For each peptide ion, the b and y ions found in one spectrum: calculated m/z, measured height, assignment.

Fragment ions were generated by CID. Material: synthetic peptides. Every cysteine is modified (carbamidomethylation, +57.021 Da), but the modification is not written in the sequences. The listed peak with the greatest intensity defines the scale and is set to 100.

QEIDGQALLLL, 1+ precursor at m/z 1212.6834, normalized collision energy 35
[471.3541, 1%][y4] [486.2195, 1%][b4] [542.3912, 3%][y5] [543.2409, 4%][b5] [670.4498, 2%][y6]
[671.2995, 5%][b6] [727.4713, 7%][y7] [742.3366, 8%][b7] [855.4207, 28%][b8] [955.5823, 3%][y9]
[968.5048, 77%][b9] [1081.5887, 100%][b10]

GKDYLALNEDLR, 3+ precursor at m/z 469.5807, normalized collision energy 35
[175.1190, 7%][y1] [186.1237, 4%][b2] [266.6399, 3%][y4 2+] [288.2030, 21%][y2] [289.1526, 6%][b5 2+]
[323.6614, 40%][y5 2+] [324.6712, 20%][b6 2+] [380.2034, 54%][y6 2+] [381.2133, 100%][b7 2+] [403.2299, 36%][y3]
[415.7220, 28%][y7 2+] [438.2347, 26%][b8 2+] [464.2140, 2%][b4] [502.7560, 18%][b9 2+] [532.2725, 45%][y4]
[553.7957, 2%][y9 2+] [560.2695, 11%][b10 2+] [577.2980, 26%][b5] [611.3091, 3%][y10 2+] [616.8115, 3%][b11 2+]
[646.3155, 89%][y5] [648.3351, 73%][b6] [759.3995, 10%][y6] [761.4192, 25%][b7] [830.4366, 3%][y7]
[875.4622, 2%][b8]

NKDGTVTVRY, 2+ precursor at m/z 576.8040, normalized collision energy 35
[182.0812, 4%][y1] [243.1452, 16%][b2] [338.1823, 10%][y2] [358.1721, 20%][b3] [398.2216, 3%][y7 2+]
[408.2165, 1%][b8 2+] [415.1936, 2%][b4] [437.2507, 8%][y3] [486.2671, 25%][b9 2+] [516.2413, 9%][b5]
[519.7825, 27%][y9 2+] [538.2984, 34%][y4] [615.3097, 7%][b6] [637.3668, 23%][y5] [716.3574, 2%][b7]
[738.4145, 9%][y6] [795.4359, 69%][y7] [815.4258, 4%][b8] [910.4629, 100%][y8]

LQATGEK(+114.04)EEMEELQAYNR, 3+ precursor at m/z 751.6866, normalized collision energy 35
[242.1499, 19%][b2] [289.1619, 15%][y2] [313.1870, 15%][b3] [326.1641, 1%][y5 2+] [382.7061, 3%][y6 2+]
[414.2347, 6%][b4] [447.2274, 2%][y7 2+] [452.2252, 68%][y3] [471.2562, 2%][b5] [486.2433, 1%][b8 2+]
[511.7487, 2%][y8 2+] [523.2623, 87%][y4] [550.7646, 2%][b9 2+] [577.2690, 4%][y9 2+] [600.2988, 11%][b6]
[616.2848, 7%][b10 2+] [641.7902, 3%][y10 2+] [651.3209, 100%][y5] [680.8061, 14%][b11 2+] [706.3115, 2%][y11 2+]
[764.4050, 41%][y6] [801.8694, 38%][b13 2+] [827.3805, 12%][y12 2+] [842.4366, 7%][b7] [865.8987, 19%][b14 2+]
[891.9018, 3%][y13 2+] [893.4476, 36%][y7] [901.4173, 48%][b15 2+] [920.4125, 17%][y14 2+] [970.9363, 32%][y15 2+]
[971.4792, 46%][b8] [982.9489, 25%][b16 2+] [1006.4549, 92%][y16 2+] [1022.4902, 16%][y8] [1039.9705, 10%][b17 2+]
[1070.4843, 2%][y17 2+] [1100.5219, 8%][b9] [1153.5306, 5%][y9] [1231.5624, 5%][b10] [1282.5732, 2%][y10]
[1360.6050, 3%][b11] [1489.6475, 6%][b12] [1602.7316, 2%][b13]

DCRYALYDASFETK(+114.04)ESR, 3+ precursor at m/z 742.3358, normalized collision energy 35
[262.1510, 30%][y2] [367.6932, 10%][y5 2+] [390.1789, 3%][b6 2+] [391.1936, 33%][y3] [432.1660, 8%][b3]
[471.7105, 10%][b7 2+] [505.7487, 28%][y7 2+] [529.2240, 18%][b8 2+] [549.2647, 18%][y8 2+] [564.7426, 20%][b9 2+]
[584.7833, 38%][y9 2+] [595.2293, 5%][b4] [608.2586, 18%][b10 2+] [633.3315, 55%][y4] [642.2968, 8%][y10 2+]
[666.2664, 38%][b5] [681.7928, 10%][b11 2+] [723.8284, 18%][y11 2+] [734.3792, 65%][y5] [779.3505, 58%][b6]
[780.3704, 20%][y12 2+] [796.8380, 5%][b13 2+] [863.4218, 100%][y6] [917.9069, 8%][b14 2+] [942.4138, 43%][b7]
[975.4713, 5%][y15 2+] [982.4282, 30%][b15 2+] [1010.4902, 53%][y7] [1025.9442, 8%][b16 2+] [1057.4408, 40%][b8]
[1097.5222, 38%][y8] [1128.4779, 33%][b9] [1168.5593, 8%][y9] [1215.5099, 30%][b10] [1283.5862, 5%][y10]
[1362.5784, 12%][b11] [1491.6208, 8%][b12] [1592.6686, 3%][b13]

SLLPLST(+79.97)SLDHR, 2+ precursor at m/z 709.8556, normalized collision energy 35
[312.1779, 17%][y2] [314.2074, 2%][b3] [411.2602, 2%][b4] [427.2048, 2%][y3] [448.1871, 1%][y7 2+]
[504.7291, 26%][y8 2+] [524.3442, 2%][b5] [540.2889, 3%][y4] [553.2555, 100%][y9 2+] [609.7975, 22%][y10 2+]
[611.3763, 3%][b6] [627.3209, 9%][y5] [666.3396, 6%][y11 2+] [808.3349, 2%][y6] [895.3669, 5%][y7]
[1008.4510, 3%][y8] [1105.5038, 17%][y9] [1107.5333, 2%][b10] [1244.5923, 1%][b11]